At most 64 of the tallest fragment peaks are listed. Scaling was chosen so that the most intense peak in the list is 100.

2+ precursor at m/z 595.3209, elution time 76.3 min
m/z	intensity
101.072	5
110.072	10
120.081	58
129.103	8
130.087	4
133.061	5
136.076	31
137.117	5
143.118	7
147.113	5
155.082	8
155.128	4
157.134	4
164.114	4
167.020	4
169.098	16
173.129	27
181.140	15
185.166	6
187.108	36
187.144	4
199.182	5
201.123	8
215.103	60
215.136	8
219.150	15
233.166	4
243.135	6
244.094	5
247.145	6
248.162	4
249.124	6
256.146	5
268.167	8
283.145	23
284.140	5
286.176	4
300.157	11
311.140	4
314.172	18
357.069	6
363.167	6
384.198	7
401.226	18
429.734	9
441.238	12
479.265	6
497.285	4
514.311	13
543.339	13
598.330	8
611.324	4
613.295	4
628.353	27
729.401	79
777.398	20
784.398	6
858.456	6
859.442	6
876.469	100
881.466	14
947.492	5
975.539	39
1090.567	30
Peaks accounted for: y1 = 181.140; y3 = 401.226; y4 = 514.311; y5 = 628.353; y6 = 729.401; y7 = 876.469; y8 = 975.539; y9 = 1090.567; b2 = 215.103; b3 = 314.172; y1-NH3 = 164.114; y3-NH3 = 384.198; y4-NH3 = 497.285; y5-NH3 = 611.324; y7-H2O = 858.456; y7-NH3 = 859.442; y7-H2O++ = 429.734; y8-H2O++ = 479.265; a2 = 187.108; a3 = 286.176; int(VF-CO) = 219.150; int(VF) = 247.145; int(FT) = 249.124; int(FTN) = 363.167; imm F = 120.081; imm Y = 136.076
Possible identities:
1. VDVFTNLGYR(+6.02) (almost certain)
Mods: a heavy SILAC label on R10
Mass error: +3.2 ppm
Share of listed intensity explained: 66%
Species: Homo sapiens
Precursor neutral mass: 1188.627 Da
Order not fixed by the main ion series: G8-Y9

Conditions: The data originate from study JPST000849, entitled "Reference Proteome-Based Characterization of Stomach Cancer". Origin (species): Homo sapiens. Sample details: strain: SNU-16; material: cells; health: stomach cancer; fraction: fraction 6. Peptides were produced with trypsin as the protease. Which instrument and fragmentation? Q Exactive and HCD.